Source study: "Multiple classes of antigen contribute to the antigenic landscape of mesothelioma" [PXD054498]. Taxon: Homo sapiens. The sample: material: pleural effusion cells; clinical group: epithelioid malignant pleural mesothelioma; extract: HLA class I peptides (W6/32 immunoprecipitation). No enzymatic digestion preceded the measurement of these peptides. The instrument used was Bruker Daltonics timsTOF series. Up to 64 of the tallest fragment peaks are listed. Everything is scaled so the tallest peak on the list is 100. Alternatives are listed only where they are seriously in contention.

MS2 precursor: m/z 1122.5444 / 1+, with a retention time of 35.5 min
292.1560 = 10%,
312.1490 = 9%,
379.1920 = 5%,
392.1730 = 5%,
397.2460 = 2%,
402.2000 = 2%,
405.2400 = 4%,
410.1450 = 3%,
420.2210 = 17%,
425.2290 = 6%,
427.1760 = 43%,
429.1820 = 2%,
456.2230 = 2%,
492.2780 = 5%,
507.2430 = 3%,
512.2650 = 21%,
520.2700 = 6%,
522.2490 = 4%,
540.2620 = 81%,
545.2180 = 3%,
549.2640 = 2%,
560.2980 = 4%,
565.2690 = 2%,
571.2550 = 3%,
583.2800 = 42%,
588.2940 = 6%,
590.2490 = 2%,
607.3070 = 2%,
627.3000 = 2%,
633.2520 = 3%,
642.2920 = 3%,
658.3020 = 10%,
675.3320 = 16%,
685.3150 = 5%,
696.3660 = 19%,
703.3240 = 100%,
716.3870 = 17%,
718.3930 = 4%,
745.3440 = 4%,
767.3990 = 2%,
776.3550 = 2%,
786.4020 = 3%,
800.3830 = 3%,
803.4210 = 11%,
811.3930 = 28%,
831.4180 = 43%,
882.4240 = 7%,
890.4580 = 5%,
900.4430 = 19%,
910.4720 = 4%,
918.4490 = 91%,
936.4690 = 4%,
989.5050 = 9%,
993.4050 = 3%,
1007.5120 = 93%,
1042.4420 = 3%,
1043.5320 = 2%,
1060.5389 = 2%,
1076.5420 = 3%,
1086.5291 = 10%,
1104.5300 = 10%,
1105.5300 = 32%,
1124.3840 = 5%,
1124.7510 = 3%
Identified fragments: 312.1490 -> b3; 379.1920 -> internal-YKS; 392.1730 -> internal-DIY; 405.2400 -> internal-IYK; 420.2210 -> y3; 425.2290 -> internal-PVDI; 427.1760 -> b4; 492.2780 -> internal-IYKS; 512.2650 -> a5; 520.2700 -> internal-DIYK; 522.2490 -> b5-H2O; 540.2620 -> b5; 565.2690 -> y4-H2O; 583.2800 -> y4; 588.2940 -> internal-PVDIY; 675.3320 -> a6; 685.3150 -> b6-H2O; 696.3660 -> y5; 703.3240 -> b6; 716.3870 -> internal-PVDIYK; 803.4210 -> a7; 811.3930 -> y6; 831.4180 -> b7; 890.4580 -> a8; 900.4430 -> b8-H2O; 918.4490 -> b8; 989.5050 -> y8-H2O; 1007.5120 -> y8; 1104.5300 -> parent-H2O
Assignment: DPVDIYKSW
Chance of being right: 99%
Theoretical neutral mass: 1121.5393 Da; Precursor mass error: -2.0 ppm; Intensity explained: 82%; Bonds covered: 7 of 8; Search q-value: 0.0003; From protein: Ras GTPase-activating-like protein IQGAP1 (IQGAP1, P46940)